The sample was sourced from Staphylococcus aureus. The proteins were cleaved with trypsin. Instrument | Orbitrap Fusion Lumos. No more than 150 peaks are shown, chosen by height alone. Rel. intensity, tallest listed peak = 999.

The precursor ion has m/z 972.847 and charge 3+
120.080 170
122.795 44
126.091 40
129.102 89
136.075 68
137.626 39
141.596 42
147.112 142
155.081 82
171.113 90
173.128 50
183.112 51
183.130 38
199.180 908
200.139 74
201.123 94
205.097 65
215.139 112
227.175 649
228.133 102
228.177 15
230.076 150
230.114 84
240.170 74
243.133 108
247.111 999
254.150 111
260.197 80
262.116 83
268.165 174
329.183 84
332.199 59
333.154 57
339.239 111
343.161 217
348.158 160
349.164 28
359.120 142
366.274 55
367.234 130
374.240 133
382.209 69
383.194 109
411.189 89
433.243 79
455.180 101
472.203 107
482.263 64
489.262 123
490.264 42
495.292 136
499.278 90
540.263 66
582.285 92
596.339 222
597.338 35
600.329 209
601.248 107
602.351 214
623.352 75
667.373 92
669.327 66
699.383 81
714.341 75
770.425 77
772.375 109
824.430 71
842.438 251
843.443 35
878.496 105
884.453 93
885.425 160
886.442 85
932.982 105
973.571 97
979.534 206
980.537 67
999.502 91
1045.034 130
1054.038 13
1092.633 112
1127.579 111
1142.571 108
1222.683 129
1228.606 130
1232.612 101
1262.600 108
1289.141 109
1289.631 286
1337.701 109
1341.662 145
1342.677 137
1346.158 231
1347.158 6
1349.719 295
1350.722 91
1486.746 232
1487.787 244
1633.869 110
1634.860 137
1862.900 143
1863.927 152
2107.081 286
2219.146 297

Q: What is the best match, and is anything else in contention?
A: IIINDELELTEFHQELTYILDNIK (secure, 99%)

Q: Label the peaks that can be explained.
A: 147.11 = y1 +K, 260.20 = y2 +I, 374.24 = y3 +N, 489.26 = y4 +D, 602.35 = y5 +L, 878.50 = y7 +YI, 979.53 = y8 +T, 1092.63 = y9 +L, 1349.72 = y11 +QE, 1633.87 = y13 +FH, 1863.93 = y15 +TE, 2219.15 = y18 +LEL, 1289.14 = y21^2 +NDE, 227.18 = b2 +II, 129.10 = y1-H2O, 1045.03 = y17-NH3^2, 199.18 = a2, 343.16 = int. IND, 359.12 = int. NDE, 472.20 = int. INDE, 120.08 = imm. F, 136.08 = imm. Y, 228.18 = b2 13C, 490.26 = y4 13C, 980.54 = y8 13C, 1350.72 = y11 13C, 1634.86 = y13 13C

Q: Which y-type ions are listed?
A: y1, y2, y3, y4, y5, y7, y8, y9, y11, y13, y15, y18 and y21.

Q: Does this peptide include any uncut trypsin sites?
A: Zero.

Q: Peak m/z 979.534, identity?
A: The peak at m/z 979.534 is assigned to y8, which represents the last 8 residues (TYILDNIK), charge 1+.

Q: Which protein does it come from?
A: UPF0738 protein SAV1005 (SAV1005, Q99V86), residues 72 to 95.